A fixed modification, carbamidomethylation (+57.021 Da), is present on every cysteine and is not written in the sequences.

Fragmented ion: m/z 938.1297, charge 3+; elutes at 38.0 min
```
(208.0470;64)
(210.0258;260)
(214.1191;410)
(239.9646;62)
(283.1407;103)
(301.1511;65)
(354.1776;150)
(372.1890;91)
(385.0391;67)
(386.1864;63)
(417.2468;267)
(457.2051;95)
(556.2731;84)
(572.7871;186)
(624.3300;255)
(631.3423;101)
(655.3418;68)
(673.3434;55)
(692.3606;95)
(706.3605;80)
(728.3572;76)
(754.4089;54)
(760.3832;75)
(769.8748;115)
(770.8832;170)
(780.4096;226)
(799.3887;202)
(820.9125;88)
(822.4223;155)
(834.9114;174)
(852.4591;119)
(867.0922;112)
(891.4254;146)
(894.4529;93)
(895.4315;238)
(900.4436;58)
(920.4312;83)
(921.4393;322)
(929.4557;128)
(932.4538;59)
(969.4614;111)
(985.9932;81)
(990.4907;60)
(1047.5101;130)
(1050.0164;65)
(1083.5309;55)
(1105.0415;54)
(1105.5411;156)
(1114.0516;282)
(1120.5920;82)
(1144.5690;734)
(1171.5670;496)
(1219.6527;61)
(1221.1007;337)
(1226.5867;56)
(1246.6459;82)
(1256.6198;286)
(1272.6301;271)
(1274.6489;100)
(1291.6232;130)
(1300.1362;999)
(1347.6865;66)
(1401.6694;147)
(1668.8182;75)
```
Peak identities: {"y3": 417.2468, "y5": 631.3423, "y6": 760.3832, "y7": 891.4254, "y8": 990.4907, "y9": 1047.5101, "y10": 1144.5690, "y10²⁺": 572.7871, "y12": 1272.6301, "y13": 1401.6694, "y14²⁺": 769.8748, "y16²⁺": 929.4557, "y17²⁺": 985.9932, "y18²⁺": 1050.0164, "y19²⁺": 1114.0516, "y20²⁺": 1171.5670, "y21²⁺": 1221.1007, "y22²⁺": 1256.6198, "y23²⁺": 1300.1362, "y23³⁺": 867.0922, "b2": 214.1191, "b3": 301.1511, "b4": 372.1890, "b11": 1274.6489, "b12²⁺": 706.3605, "b13²⁺": 770.8832, "b14²⁺": 799.3887, "b15": 1668.8182, "b15²⁺": 834.9114, "y19-H2O²⁺": 1105.0415, "y19-NH3²⁺": 1105.5411, "y23-NH3²⁺": 1291.6232, "b3-H2O": 283.1407, "b4-H2O": 354.1776, "prec-NH3³⁺": 932.4538}
Best match: NVSAVDQQIRYHEGAPGVMEVDLER
Estimated confidence: 99%
Alternatives: -
PTMs: none
Elemental formula: C119H190N36O41S
Theoretical neutral mass: 2811.3610 Da
Precursor error: +2.2 ppm
Intensity explained: 69%
Cleavages seen: 19 of 24
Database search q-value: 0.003
Protein match: Plastocyanin-like domain-containing protein (NITINOP_0723, A0A0S4KVS0)
Protein positions: 1192-1216
Taxon: Candidatus Nitrospira
Specificity: one end was not made by the enzyme

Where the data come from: Sample from Candidatus Nitrospira inopinata. Cells lysed in urea/thiourea, reduced with DTT, alkylated with iodoacetamide, trypsin digested, desalted on C18 ZipTips; nanoLC-MS on Q Exactive HF, Orbitrap MS 350-1550 m/z at 120,000 resolution. Digestion of the proteins employed trypsin. Acquired on Q Exactive HF with HCD.